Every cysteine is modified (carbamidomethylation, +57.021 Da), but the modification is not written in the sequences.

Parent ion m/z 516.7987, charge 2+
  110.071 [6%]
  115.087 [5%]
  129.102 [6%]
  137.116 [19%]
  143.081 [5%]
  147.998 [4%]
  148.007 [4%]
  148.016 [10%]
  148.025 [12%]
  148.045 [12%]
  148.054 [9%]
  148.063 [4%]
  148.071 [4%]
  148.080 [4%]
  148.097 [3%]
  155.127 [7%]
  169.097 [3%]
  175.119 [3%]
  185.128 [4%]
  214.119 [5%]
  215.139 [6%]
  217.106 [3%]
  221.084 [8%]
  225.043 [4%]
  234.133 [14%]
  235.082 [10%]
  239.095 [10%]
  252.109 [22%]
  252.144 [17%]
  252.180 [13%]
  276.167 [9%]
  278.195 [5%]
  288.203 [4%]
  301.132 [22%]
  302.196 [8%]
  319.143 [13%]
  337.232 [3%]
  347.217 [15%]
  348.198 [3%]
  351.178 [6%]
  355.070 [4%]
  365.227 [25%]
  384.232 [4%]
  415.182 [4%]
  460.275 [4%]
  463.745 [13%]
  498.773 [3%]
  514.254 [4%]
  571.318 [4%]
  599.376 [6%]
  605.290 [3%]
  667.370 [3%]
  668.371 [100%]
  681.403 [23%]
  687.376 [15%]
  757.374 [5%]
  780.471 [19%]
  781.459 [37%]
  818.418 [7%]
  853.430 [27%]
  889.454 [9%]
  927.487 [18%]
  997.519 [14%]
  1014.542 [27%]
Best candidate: DK[Label:13C(6)15N(2)]LPSTEVK[Label:13C(6)15N(2)] [98%]
Modified residues: a heavy SILAC label on K2 and a heavy SILAC label on K9
Calculated mass: 1031.5834 Da
Backbone bonds with an ion: 4 of 8
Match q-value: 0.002
Protein match: Isoform 4 of Nuclear factor NF-kappa-B p100 subunit (NFKB2, Q00653-4)
Measured neutral mass: 1031.583 Da
Stretches of unproven order: D1-K2, S5-V8
Matched peaks: y6 (668.371) | y7 (781.459) | b3 (365.227) | y1-H2O (137.116) | b2 (252.144) | b3-H2O (347.217) | b2-H2O (234.133) | y1 (155.127) | PSTE internal (415.182) | y5 (571.318) | PSTEV internal (514.254) | a3 (337.232) | b3-NH3 (348.198)

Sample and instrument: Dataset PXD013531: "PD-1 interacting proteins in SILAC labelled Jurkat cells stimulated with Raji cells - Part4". Biological source: Homo sapiens. The study identifies proteins that interact with PD-1 in Jurkat T cells expressing Twin-Strep-tagged PD-1 after contact with SILAC heavy-labelled Raji B cells, expressing or lacking PD-L1, that present the superantigen SEE. Cells were analysed before stimulation and after 2 min of stimulation, in three independent replicates. Experimental condition: strain: Jurkat T cells with heavy-labelled Raji B cells; material: PD-1-OST affinity-purified complexes from cell lysate; extract: Strep-Tactin affinity purification. The enzyme used for digestion was trypsin. The instrument in this experiment was Orbitrap Fusion Lumos. Peaks come from MaxQuant's processed lists, in which most multiply charged fragments are given as 1+.